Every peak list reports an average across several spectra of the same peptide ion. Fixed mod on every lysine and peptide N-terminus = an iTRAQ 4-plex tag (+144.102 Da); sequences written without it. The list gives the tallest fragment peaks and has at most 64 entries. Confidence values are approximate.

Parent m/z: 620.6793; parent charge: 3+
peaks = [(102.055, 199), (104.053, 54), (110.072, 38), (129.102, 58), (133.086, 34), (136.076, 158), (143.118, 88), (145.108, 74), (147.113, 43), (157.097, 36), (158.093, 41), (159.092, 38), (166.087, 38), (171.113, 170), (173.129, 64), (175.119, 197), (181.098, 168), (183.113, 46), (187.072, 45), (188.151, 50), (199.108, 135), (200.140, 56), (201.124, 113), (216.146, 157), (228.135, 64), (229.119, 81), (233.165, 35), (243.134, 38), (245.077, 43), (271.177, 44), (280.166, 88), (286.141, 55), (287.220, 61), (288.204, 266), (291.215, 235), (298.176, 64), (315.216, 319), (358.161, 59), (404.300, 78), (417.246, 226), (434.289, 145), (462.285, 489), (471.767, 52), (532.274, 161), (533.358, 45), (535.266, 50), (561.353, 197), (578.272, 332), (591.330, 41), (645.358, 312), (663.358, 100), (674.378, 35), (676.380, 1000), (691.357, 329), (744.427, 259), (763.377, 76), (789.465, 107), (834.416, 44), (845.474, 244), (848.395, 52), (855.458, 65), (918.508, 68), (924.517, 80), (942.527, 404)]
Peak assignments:
mz,ion
175.119,y1
288.204,y2
417.246,y3
532.274,y4
645.358,y5
744.427,y6
845.474,y7
942.527,y8
471.767,y8++
216.146,b1
315.216,b2
462.285,b3
561.353,b4
676.380,b5
789.465,b6
918.508,b7
158.093,y1-NH3
271.177,y2-NH3
924.517,y8-H2O
188.151,a1
287.220,a2
434.289,a3
533.358,a4
171.113,int PT-CO
173.129,int TV-CO
181.098,int PT-H2O
183.113,int TV-H2O
199.108,int PT
201.124,int TV
229.119,int DL
243.134,int LE
245.077,int DE
280.166,int PTV-H2O
298.176,int PTV
358.161,int DLE
102.055,immonium E
145.108,whole tag
Suggested sequence: AVFVDLEPTVIDEIR
Certainty: 0.99
PTMs: only the fixed ones | Elemental formula: C82[13C]3H138N19[15N]O26 | Monoisotopic mass: 1859.0162 Da | Intensity explained: 73% | Order taken from the database: none

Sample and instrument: This one is from Plasmodium falciparum. Precursor fragmentation: HCD.